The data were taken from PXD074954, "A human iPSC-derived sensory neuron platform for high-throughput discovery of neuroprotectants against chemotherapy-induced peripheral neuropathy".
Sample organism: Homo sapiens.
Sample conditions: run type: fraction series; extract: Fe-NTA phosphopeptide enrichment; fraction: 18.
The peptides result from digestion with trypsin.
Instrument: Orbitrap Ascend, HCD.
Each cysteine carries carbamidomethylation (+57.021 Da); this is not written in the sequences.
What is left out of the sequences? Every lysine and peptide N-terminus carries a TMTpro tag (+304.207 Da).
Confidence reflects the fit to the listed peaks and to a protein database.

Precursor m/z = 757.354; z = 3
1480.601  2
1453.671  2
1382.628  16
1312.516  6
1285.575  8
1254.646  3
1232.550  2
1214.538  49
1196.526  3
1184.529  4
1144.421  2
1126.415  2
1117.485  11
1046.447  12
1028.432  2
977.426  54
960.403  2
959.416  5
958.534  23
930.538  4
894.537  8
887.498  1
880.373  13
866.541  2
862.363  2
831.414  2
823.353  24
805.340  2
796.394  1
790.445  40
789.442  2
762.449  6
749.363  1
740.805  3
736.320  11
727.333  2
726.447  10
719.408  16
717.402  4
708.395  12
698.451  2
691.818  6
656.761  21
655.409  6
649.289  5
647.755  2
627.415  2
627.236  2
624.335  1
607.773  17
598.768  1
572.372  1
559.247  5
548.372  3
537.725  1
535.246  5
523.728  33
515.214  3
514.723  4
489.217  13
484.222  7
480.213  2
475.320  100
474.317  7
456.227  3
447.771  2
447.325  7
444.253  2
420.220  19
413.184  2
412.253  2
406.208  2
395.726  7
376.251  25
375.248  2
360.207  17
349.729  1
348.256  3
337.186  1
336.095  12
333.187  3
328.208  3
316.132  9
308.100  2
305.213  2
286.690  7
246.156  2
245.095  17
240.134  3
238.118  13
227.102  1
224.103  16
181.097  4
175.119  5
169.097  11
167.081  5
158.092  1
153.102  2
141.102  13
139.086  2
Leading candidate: AVPM[Oxidation]APAPAS[Phospho]PGSSNDSSAR
Certainty: 99%
PTMs: oxidation on M4 and phosphorylation on S10
Formula: C84[13C]7H150N25[15N]2O36PS
Calculated mass: 2269.0371 Da
Intensity explained: 81%
Bonds covered: 18 of 19
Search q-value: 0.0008
From protein: Microtubule-associated protein 1S (MAP1S, Q66K74)
Location: 750-769
Taxon: Homo sapiens
Order not fixed by the main ion series: P8-A9
Peaks accounted for: y1 (175.12) | y2 (246.16) | y3 (333.19) | y4 (420.22) | y5 (535.25) | y6 (649.29) | y7 (736.32) | y8 (823.35) | y9 (880.37) | y10 (977.43) | y10 2+ (489.22) | y11 (1144.42) | y13 (1312.52) | y13 2+ (656.76) | y15 (1480.60) | y15 2+ (740.81) | b1 (376.25) | b2 (475.32) | b3 (572.37) | b4 (719.41) | b5 (790.45) | b6 (887.50) | b7 (958.53) | y1-NH3 (158.09) | y8-H2O (805.34) | y9-H2O (862.36) | y10-H2O (959.42) | y10-NH3 (960.40) | y10-H2O 2+ (480.21) | y11-H3PO4 (1046.45) | y11-H2O (1126.42) | y11-H3PO4 2+ (523.73) | y12-H3PO4 (1117.49) | y12-H3PO4 2+ (559.25) | y13-H3PO4 (1214.54) | y13-H3PO4 2+ (607.77) | y13-H2O 2+ (647.76) | y14-H3PO4 (1285.58) | y15-H3PO4 (1382.63) | y15-H3PO4 2+ (691.82) | y16-H3PO4 (1453.67) | y16-H3PO4 2+ (727.33) | b4-CH4SO (655.41) | b5-CH4SO (726.45) | b7-CH4SO (894.54) | a1 (348.26) | a2 (447.33) | a5 (762.45) | a7 (930.54) | int(AP-CO) (141.10) | int(AP) (169.10) | int(APA) (240.13) | int(PM[Oxidation]) (245.10) | int(PM[Oxidation]A) (316.13) | int(PAS[Phospho]) (336.10) | int(APAP) (337.19) | int(PM[Oxidation]AP) (413.18) | int(PM[Oxidation]APA) (484.22) | cleaved tag (305.21)